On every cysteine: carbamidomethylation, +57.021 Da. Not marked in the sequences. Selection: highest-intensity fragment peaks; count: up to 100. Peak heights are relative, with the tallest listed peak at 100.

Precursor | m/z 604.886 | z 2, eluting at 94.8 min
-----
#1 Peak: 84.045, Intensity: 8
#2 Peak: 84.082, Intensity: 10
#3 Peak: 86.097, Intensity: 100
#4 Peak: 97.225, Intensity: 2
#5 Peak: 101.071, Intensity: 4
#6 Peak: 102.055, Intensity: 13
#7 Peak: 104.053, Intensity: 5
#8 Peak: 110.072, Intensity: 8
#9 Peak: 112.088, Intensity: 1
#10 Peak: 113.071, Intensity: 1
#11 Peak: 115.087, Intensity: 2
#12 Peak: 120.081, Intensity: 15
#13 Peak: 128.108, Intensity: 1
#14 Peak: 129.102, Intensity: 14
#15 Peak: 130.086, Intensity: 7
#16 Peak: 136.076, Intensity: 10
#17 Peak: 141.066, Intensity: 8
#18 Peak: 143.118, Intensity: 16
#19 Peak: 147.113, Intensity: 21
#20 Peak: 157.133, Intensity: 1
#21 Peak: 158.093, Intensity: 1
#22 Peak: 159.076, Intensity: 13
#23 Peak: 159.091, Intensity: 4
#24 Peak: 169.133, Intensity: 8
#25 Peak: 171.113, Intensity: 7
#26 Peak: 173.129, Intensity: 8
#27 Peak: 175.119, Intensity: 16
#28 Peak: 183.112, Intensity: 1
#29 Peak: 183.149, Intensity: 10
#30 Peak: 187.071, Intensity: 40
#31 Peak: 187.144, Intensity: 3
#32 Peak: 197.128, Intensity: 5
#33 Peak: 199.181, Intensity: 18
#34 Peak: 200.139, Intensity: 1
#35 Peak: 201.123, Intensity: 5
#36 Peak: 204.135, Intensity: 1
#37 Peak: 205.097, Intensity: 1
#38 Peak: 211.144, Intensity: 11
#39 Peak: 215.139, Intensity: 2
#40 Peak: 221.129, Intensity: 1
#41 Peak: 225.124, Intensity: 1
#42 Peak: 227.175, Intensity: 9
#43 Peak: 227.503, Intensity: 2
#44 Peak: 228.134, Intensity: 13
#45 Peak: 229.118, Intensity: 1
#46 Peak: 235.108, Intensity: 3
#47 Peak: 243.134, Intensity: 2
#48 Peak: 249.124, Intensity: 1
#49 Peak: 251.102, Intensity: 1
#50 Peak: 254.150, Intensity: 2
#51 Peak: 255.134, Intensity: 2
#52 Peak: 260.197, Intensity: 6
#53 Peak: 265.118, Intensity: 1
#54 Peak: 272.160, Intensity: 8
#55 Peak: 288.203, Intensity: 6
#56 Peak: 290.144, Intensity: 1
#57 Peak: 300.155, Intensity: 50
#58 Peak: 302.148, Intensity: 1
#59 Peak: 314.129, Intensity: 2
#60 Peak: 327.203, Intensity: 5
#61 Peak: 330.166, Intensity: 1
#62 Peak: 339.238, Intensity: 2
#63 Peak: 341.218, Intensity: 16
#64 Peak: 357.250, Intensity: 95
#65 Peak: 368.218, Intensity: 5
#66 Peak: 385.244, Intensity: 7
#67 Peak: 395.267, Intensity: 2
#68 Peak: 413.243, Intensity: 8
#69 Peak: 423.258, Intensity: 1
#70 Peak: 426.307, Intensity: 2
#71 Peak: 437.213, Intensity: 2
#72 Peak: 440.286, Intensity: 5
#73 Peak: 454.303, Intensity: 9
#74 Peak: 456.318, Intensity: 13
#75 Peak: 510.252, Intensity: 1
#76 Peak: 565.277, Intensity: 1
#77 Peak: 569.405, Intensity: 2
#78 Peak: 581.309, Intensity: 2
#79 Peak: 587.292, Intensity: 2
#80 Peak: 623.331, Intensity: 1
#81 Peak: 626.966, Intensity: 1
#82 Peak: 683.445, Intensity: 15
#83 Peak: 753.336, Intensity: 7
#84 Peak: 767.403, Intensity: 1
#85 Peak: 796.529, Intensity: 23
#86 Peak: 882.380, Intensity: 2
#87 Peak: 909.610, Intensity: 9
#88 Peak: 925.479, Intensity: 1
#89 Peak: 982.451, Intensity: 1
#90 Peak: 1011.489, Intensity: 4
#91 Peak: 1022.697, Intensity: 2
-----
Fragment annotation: 84.045: Imm-E-H2O, 84.082: Imm-K-NH3, 86.097: Imm-L/I, 102.055: Imm-E, 129.102: y1-H2O, 130.086: y1-NH3, 147.113: y1, 159.076: a2, 169.133: internal VP-CO, 183.149: internal PL-CO, 187.071: b2, 197.128: internal VP, 199.181: internal LL-CO, 200.139: internal IN-CO, 211.144: internal PL, 215.139: internal EL-CO, 225.124: internal EL-H2O, 227.175: internal LL, 228.134: internal IN, 243.134: internal EL, 260.197: y2, 272.160: a3, 300.155: b3, 327.203: internal NLV, 339.238: y3-H2O, 341.218: internal LIN, 357.250: y3, 385.244: a4, 413.243: b4, 440.286: internal INLV, 454.303: internal LLIN, 456.318: y4, 569.405: y5, 683.445: y6, 796.529: y7, 909.610: y8, 1022.697: y9
Sequence: GELLINLVPLK
Reliability: confident
Other candidates: none found
PTMs: none; Calculated monoisotopic mass: 1207.7540 Da; Matched intensity: 76%; Cleavages seen: 9 of 10; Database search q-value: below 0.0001; Species: Myxococcus xanthus; Residues the ladder does not order: G1-E2
Probable second peptide in the scan: GLETTLDVVEGMQFDR (3+, m/z 603.96): 171.113: b2, 175.119: y1, 290.144: y2, 437.213: y3, 565.277: y4, 753.336: y6, 882.380: y7

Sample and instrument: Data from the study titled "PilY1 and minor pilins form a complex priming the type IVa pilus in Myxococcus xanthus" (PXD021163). Source species: Myxococcus xanthus DK 1622. Experimental condition: strain: DK1622 derivative. Digested with trypsin. Mass spectrometer used: Q Exactive.